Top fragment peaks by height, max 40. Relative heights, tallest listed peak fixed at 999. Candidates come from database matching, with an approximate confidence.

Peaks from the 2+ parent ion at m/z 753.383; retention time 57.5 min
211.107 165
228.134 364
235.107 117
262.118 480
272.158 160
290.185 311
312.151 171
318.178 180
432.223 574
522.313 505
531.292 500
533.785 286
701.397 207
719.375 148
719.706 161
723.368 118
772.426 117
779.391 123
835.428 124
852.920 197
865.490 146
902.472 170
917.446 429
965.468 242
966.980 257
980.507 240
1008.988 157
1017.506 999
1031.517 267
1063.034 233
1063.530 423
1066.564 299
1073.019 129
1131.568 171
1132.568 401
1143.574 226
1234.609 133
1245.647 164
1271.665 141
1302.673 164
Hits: {"(+57.02)-FGLTEEAEIINGR": "doubtful"}
Neutral mass: 1504.751 Da
What each peak is: 701.397 -> y6, 772.426 -> y7, 1131.568 -> y10, 262.118 -> b2

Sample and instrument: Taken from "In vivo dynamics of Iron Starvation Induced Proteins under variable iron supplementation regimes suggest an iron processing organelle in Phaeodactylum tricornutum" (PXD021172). The sample is from Phaeodactylum tricornutum. Recorded for this sample: material: cells. Digestion: trypsin. Acquisition instrument: Q Exactive Plus.